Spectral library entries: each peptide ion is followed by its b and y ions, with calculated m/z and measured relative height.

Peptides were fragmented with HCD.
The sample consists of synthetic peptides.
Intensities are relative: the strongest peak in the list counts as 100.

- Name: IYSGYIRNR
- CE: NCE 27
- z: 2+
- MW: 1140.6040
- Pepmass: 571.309
175.119 (100.0)(y1)  277.155 (50.4)(b2)
289.162 (25.1)(y2)  433.236 (27.7)(y7++)
514.767 (66.7)(y8++)  778.432 (27.3)(y6)
865.464 (69.7)(y7)  967.500 (39.8)(b8)
1028.527 (27.5)(y8)
//

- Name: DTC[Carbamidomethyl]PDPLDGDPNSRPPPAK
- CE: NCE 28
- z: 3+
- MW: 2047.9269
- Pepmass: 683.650
147.113 (6.2)(y1)  217.082 (4.4)(b2)
377.113 (12.0)(b3)  482.272 (21.7)(y9++)
509.308 (6.5)(y5)  568.296 (4.9)(y11++)
625.810 (6.1)(y12++)  682.352 (3.9)(y13++)
730.878 (100.0)(y14++)  788.392 (14.1)(y15++)
836.918 (94.7)(y16++)  916.933 (9.8)(y17++)
963.537 (22.3)(y9)  1135.585 (6.4)(y11)
1250.612 (3.6)(y12)  1460.749 (3.1)(y14)
//

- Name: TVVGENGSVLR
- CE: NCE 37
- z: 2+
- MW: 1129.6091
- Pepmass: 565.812
175.119 (22.2)(y1)  201.123 (61.0)(b2)
288.203 (6.3)(y2)  300.192 (2.5)(b3)
357.213 (1.7)(b4)  387.271 (4.2)(y3)
465.754 (0.5)(y9++)  474.303 (5.1)(y4)
531.325 (17.4)(y5)  645.368 (35.5)(y6)
657.320 (0.8)(b7)  774.410 (14.5)(y7)
831.432 (100.0)(y8)  930.500 (90.8)(y9)
1029.569 (1.0)(y10)
//

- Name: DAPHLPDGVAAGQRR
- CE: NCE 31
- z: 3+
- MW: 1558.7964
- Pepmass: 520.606
175.119 (3.1)(y1)  187.071 (3.5)(b2)
284.124 (1.4)(b3)  294.172 (0.5)(y5++)
329.691 (1.4)(y6++)  331.220 (0.3)(y2)
407.736 (29.8)(y8++)  421.183 (11.4)(b4)
451.722 (0.5)(b9++)  465.249 (2.4)(y9++)
487.241 (0.3)(b10++)  513.776 (100.0)(y10++)
516.300 (0.8)(y4)  534.267 (7.4)(b5)
570.318 (63.7)(y11++)  587.337 (0.7)(y5)
631.320 (0.3)(b6)  638.847 (32.2)(y12++)
658.374 (1.3)(y6)  687.373 (21.5)(y13++)
693.350 (0.8)(b14++)  746.347 (1.2)(b7)
803.368 (1.1)(b8)  814.464 (2.2)(y8)
902.437 (0.8)(b9)  1026.544 (1.0)(y10)
//

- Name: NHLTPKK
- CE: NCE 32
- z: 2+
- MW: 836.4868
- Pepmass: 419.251
147.113 (70.4)(y1)  252.109 (100.0)(b2)
275.208 (8.2)(y2)  362.229 (30.7)(y6++)
365.193 (36.2)(b3)  372.261 (38.7)(y3)
466.241 (37.3)(b4)  473.308 (21.1)(y4)
586.392 (30.8)(y5)  691.389 (4.8)(b6)
//

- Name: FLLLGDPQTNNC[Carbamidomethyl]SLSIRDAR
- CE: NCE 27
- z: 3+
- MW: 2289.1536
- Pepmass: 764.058
175.119 (0.8)(y1)  246.156 (14.4)(y2)
261.160 (44.0)(b2)  361.183 (0.4)(y3)
374.244 (30.0)(b3)  487.328 (2.9)(b4)
539.277 (0.5)(y9++)  544.349 (0.9)(b5)
596.299 (1.1)(y10++)  653.320 (1.6)(y11++)
659.376 (3.0)(b6)  703.844 (2.5)(y12++)
767.873 (1.6)(y13++)  816.400 (100.0)(y14++)
873.913 (9.9)(y15++)  902.424 (61.3)(y16++)
958.966 (35.5)(y17++)  1015.508 (32.3)(y18++)
1072.050 (1.3)(y19++)  1077.547 (0.5)(y9)
//

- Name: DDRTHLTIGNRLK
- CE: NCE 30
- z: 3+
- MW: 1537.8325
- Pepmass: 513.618
147.113 (100.0)(y1)  260.197 (25.6)(y2)
313.138 (13.6)(b5++)  369.680 (23.2)(b6++)
420.204 (19.7)(b7++)  505.257 (23.9)(b9++)
587.362 (34.5)(y5)  625.269 (30.4)(b5)
640.329 (9.4)(b11++)  700.446 (26.4)(y6)
801.494 (29.8)(y7)
//